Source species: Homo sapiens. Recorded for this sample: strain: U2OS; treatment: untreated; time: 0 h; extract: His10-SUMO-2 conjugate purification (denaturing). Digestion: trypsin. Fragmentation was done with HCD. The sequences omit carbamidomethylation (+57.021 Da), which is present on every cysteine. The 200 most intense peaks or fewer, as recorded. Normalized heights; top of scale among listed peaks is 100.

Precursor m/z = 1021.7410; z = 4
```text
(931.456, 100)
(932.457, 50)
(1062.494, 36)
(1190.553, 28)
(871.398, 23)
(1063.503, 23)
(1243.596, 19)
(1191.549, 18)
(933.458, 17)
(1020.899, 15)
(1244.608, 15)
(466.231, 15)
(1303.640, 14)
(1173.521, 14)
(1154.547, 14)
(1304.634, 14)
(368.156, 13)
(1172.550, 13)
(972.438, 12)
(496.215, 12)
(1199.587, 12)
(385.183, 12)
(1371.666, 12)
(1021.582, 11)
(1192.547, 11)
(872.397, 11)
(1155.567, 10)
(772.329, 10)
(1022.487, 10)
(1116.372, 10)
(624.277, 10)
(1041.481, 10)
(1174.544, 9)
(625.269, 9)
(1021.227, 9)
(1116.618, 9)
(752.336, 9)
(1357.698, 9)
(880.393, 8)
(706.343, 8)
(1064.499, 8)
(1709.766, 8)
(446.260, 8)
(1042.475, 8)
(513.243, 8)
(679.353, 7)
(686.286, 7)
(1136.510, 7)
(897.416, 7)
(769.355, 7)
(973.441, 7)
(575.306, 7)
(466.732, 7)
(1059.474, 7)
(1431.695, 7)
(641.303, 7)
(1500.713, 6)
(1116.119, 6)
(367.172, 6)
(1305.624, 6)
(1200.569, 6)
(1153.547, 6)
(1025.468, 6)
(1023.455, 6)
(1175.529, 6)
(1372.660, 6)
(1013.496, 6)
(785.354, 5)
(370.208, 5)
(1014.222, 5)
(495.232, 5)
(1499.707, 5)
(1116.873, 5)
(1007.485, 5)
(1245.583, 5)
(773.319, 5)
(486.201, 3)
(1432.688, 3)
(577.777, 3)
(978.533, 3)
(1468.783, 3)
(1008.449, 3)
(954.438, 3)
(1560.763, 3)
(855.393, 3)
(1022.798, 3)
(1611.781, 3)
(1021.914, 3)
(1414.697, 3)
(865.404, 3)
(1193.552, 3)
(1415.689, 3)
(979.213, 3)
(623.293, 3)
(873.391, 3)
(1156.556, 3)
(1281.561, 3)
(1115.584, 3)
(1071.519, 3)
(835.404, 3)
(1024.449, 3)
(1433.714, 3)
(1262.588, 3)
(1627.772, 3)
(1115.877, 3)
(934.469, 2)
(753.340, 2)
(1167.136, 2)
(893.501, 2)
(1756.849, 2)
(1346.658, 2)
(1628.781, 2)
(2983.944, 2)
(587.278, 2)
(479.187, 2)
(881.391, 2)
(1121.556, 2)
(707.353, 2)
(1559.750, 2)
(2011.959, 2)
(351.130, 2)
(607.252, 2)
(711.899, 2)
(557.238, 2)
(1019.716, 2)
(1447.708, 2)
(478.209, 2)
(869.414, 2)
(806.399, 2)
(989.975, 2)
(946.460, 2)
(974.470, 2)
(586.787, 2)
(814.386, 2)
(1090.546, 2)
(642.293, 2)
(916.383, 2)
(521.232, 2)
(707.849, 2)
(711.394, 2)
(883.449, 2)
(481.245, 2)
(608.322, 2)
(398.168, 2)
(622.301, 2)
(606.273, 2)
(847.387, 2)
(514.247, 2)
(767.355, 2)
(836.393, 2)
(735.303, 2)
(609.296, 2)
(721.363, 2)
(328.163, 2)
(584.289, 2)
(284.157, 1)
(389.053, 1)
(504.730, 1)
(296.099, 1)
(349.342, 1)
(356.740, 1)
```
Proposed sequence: TQHEEFVTSLAQQQQQQQQQQQQLQMPQMEAEVK as its M+1 isotope
Posterior probability: 90%
Chemical formula: C170H272N52O61S2 | Intensity explained: 60% | Cleavages seen: 21 of 33 | Organism: Homo sapiens | Precursor neutral mass: 4082.935 Da (M+1 peak) | Residues the ladder does not order: T1-H3, E5-F6, P27-Q28, A31-K34
Peak identities:
int AQQ 328.16
b3 367.17
int QQL 370.21
int QQQ 385.18
y4 446.26
y8^2+ 466.23
y8^2+ iso1 466.73
b4-18 478.21
b4-17 479.19
int PQME 486.20
b4 496.22
int QQQQ 513.24
int QQQQ iso1 514.25
b9-18^2+ 521.23
int PQMEA 557.24
y5 575.31
b10-18^2+ 577.78
b10^2+ 586.79
b5-18 607.25
b11^2+ 622.30
int PQMEAE 686.29
y6 706.34
y6 iso1 707.35
b6 772.33
b14^2+ 814.39
y14-18^2+ 835.40
b15-18^2+ 869.41
b7 871.40
b7 iso1 872.40
y8 931.46
y8 iso1 932.46
y8 iso2 933.46
y8 iso3 934.47
b8-18 954.44
b8 972.44
b8 iso1 973.44
b9 1059.47
y9 1062.49
y9 iso1 1063.50
y9 iso2 1064.50
b10-18 1154.55
b10 1172.55
y10-17 1173.52
y10 1190.55
y10 iso1 1191.55
y10 iso2 1192.55
y10 iso3 1193.55
b11 1243.60
b11 iso1 1244.61
b21^2+ 1262.59
y11 1303.64
y11 iso1 1304.63
b12 1371.67
b12 iso1 1372.66
y12 1431.70
y12 iso1 1432.69
b13 1499.71
b13 iso1 1500.71
y13 1559.75
y13 iso1 1560.76
b14 1627.77
b14 iso1 1628.78
b17 2011.96